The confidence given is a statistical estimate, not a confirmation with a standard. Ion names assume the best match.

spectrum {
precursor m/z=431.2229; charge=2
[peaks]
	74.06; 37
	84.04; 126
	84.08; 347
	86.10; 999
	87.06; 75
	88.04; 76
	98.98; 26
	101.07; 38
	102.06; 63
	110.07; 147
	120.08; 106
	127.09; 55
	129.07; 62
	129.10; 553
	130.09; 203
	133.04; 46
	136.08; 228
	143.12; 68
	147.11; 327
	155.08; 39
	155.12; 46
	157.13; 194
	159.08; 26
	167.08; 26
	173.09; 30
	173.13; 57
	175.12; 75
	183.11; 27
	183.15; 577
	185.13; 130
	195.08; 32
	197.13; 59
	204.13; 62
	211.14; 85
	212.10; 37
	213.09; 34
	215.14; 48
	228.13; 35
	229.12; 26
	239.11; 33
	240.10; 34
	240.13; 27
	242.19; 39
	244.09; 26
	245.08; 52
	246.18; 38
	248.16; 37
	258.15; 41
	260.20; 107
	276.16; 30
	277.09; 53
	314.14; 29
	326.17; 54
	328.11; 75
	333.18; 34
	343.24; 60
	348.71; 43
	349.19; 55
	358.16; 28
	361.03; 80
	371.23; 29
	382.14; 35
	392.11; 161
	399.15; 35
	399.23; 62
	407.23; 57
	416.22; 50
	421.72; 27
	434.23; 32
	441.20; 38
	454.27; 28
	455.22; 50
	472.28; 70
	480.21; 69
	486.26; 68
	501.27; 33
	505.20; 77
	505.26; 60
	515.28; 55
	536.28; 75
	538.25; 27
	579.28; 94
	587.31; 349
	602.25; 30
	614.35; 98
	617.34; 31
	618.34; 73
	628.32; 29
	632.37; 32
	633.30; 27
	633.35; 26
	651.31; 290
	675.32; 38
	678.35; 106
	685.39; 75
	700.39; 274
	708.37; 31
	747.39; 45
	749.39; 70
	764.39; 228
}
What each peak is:
- imm E-H2O, 84.04
- imm K-NH3, 84.08
- imm L/I, 86.10
- imm D, 88.04
- imm E, 102.06
- y1-H2O, 129.10
- y1-NH3, 130.09
- y1, 147.11
- a2, 183.15
- b2, 211.14
- y2-H2O, 242.19
- y2, 260.20
- b3, 326.17
- y3-CH4SO, 343.24
- internal IDE, 358.16
- internal DEM[+15.9949], 392.11
- parent-CH4SO(2+), 399.23
- y3, 407.23
- b4, 455.22
- y4-CH4SO, 472.28
- internal IDEM[+15.9949], 505.20
- y4, 536.28
- b5-CH4SO, 538.25
- y5-CH4SO, 587.31
- b5, 602.25
- y5-H2O, 633.30
- y5, 651.31
- y6-CH4SO, 700.39
- y6, 764.39
Rank 1: PIDEM[+15.9949]IK (confidence 99%)
Modified residues: oxidation on M5
Monoisotopic mass: 860.4314 Da
Mass error: -0.1 ppm
Matched intensity: 58%
Observed mass: 860.431 Da
Order not fixed by the main ion series: none

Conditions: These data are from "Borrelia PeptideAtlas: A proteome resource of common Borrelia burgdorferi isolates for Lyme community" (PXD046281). Derived from Borreliella burgdorferi. Recorded for this sample: run type: fraction series; strain: B31-5A4; extract: total proteome, high pH reversed-phase fractionation; fraction: fraction 8.